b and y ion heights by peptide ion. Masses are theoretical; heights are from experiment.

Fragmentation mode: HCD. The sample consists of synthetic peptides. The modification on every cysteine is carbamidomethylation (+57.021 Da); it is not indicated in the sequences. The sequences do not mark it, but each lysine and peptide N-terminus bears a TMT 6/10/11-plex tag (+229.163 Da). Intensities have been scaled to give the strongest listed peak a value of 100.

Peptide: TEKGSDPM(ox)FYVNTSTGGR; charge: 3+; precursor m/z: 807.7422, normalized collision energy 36
[175.119,3] [y1+]
[289.162,2] [y3+]
[331.218,2] [b1+]
[390.210,2] [y4+]
[409.263,1] [b3++]
[460.260,2] [b2+]
[477.242,2] [y5+]
[481.290,2] [b5++]
[538.803,100] [b6++]
[578.289,3] [y6+]
[587.329,2] [b7++]
[660.847,3] [b8++]
[692.332,7] [y7+]
[734.381,2] [b9++]
[791.401,6] [y8+]
[815.913,1] [b10++]
[922.469,4] [b12++]
[954.464,5] [y9+]
[1076.599,5] [b6+]
[1101.532,11] [y10+]
[1345.620,4] [y12+]

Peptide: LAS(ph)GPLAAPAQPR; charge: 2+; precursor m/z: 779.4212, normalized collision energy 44
[175.119,33] [y1+]
[272.172,52] [y2+]
[343.254,100] [b1+]
[400.230,9] [y3+]
[414.291,41] [b2+]
[471.267,4] [y4+]
[568.320,39] [y5+]
[638.311,3] [b4+]
[639.357,19] [y6+]
[710.394,14] [y7+]
[823.478,5] [y8+]
[848.448,2] [b6+]
[920.531,12] [y9+]
[977.553,12] [y10+]

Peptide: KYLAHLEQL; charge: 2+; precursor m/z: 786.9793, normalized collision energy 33
[260.160,5] [y2+]
[389.203,1] [y3+]
[467.810,14] [b4++]
[536.339,90] [b5++]
[587.428,5] [b1+]
[592.881,58] [b6++]
[639.346,8] [y5+]
[657.403,100] [b7++]
[710.383,3] [y6+]
[721.432,59] [b8++]
[750.491,5] [b2+]
[863.576,10] [b3+]
[934.613,17] [b4+]
[986.531,2] [y8+]
[1071.672,7] [b5+]
[1184.756,3] [b6+]
[1313.798,3] [b7+]

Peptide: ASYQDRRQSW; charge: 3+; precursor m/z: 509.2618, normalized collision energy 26
[205.097,8] [y1+]
[292.129,6] [y2+]
[301.207,3] [b1+]
[366.699,100] [y5++]
[388.239,12] [b2+]
[475.748,6] [b6++]
[551.303,14] [b3+]
[553.799,8] [b7++]
[576.289,5] [y4+]
[613.289,5] [y9++]
[661.344,8] [b9++]
[679.361,3] [b4+]
[794.388,64] [b5+]